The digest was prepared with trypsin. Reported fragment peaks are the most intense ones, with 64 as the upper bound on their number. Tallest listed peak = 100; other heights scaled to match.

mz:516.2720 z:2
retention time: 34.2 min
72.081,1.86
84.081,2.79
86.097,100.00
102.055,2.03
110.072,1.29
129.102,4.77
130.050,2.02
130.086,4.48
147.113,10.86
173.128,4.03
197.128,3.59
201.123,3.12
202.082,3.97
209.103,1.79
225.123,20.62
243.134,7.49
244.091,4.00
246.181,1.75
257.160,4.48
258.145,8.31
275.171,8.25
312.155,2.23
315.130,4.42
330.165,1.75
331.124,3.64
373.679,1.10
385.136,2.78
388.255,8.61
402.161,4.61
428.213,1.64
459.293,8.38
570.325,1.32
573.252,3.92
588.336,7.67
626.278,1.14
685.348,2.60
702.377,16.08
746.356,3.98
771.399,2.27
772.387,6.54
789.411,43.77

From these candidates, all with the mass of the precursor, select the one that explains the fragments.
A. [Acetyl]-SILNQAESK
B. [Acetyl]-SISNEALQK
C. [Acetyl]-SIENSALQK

B fits best. b and y ion matches: 4 for A, 11 for B and 8 for C.

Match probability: 99%
Ions assigned: {"imm(K-NH3)": 84.081, "imm(L/I)": 86.097, "a1": 102.055, "y1-H2O": 129.102, "b1": 130.050, "y1-NH3": 130.086, "y1": 147.113, "IS-CO internal": 173.128, "IS internal": 201.123, "SN internal": 202.082, "b2-H2O": 225.123, "b2": 243.134, "NE internal": 244.091, "y2-H2O": 257.160, "y2-NH3": 258.145, "y2": 275.171, "b3-H2O": 312.155, "NEA internal": 315.130, "b3": 330.165, "SNE internal": 331.124, "y3": 388.255, "SNEA internal": 402.161, "NEAL internal": 428.213, "y4": 459.293, "y5-H2O": 570.325, "b5": 573.252, "y5": 588.336, "b6-H2O": 626.278, "y6-NH3": 685.348, "y6": 702.377, "y7-H2O": 771.399, "y7-NH3": 772.387, "y7": 789.411}